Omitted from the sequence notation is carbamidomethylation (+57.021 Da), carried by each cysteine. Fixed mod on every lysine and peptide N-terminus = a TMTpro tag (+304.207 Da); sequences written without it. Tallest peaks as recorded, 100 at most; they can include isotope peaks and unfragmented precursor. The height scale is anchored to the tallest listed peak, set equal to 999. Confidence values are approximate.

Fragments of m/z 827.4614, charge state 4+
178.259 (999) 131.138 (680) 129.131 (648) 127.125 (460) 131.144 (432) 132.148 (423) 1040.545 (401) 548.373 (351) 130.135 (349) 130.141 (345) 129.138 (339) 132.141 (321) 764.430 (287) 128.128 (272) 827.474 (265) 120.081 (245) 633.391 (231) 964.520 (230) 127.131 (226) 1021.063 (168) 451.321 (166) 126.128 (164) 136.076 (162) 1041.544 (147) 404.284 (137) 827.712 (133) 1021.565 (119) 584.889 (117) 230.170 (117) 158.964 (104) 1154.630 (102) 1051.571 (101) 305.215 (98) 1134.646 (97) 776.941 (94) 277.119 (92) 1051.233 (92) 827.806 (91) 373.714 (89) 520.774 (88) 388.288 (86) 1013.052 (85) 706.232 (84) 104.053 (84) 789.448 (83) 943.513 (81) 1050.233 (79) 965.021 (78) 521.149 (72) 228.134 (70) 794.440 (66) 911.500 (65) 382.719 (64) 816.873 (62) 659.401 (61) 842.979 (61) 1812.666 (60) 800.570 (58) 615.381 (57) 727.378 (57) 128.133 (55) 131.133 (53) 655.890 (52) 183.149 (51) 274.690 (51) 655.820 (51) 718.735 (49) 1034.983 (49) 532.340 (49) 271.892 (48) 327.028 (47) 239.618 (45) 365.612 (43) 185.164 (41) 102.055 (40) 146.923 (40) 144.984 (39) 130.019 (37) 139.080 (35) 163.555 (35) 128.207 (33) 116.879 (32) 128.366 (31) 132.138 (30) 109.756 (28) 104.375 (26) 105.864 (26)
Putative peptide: VQTMFEILLNENSEADKREK (firm, 99%)
Elemental formula: C126[13C]21H243N31[15N]6O45S
Calculated monoisotopic mass: 3305.8111 Da
Mass error: +1.6 ppm
Intensity explained: 61%
Bond coverage: 12 of 19
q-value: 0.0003
Source protein: Protein unc-45 homolog B (Unc45b, Q8CGY6)
Location: 138-157
Residues whose order the peaks leave open: N10-E11, N12-D16, K17-E19
Fragment assignments: 131.138 is reporter ion, 129.131 is reporter ion, 127.125 is reporter ion, 131.144 is reporter ion, 132.148 is reporter ion, 1040.545 is b_6, 130.135 is reporter ion, 130.141 is reporter ion, 129.138 is reporter ion, 132.141 is reporter ion, 764.430 is b_4, 128.128 is reporter ion, 120.081 is immonium F, 633.391 is b_3, 964.520 is y_11^2, 127.131 is reporter ion, 1021.063 is y_12^2, 451.321 is y_1, 126.128 is reporter ion, 1041.544 is b_6 M+1, 404.284 is b_1, 1021.565 is y_12^2 M+1, 584.889 is y_4^2, 305.215 is tag ion, 104.053 is immonium M, 965.021 is y_11^2 M+1, 911.500 is b_5, 842.979 is y_9^2, 615.381 is b_3-H2O, 128.133 is reporter ion, 131.133 is reporter ion, 718.735 is y_13^3, 532.340 is b_2, 102.055 is immonium E, 132.138 is reporter ion

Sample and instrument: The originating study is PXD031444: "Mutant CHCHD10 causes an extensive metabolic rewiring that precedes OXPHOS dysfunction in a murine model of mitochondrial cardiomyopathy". Sample: Mus musculus. Conditions of this sample: material: heart. The digesting enzyme was trypsin. Mass spectrometer Orbitrap Fusion Lumos, fragmentation HCD.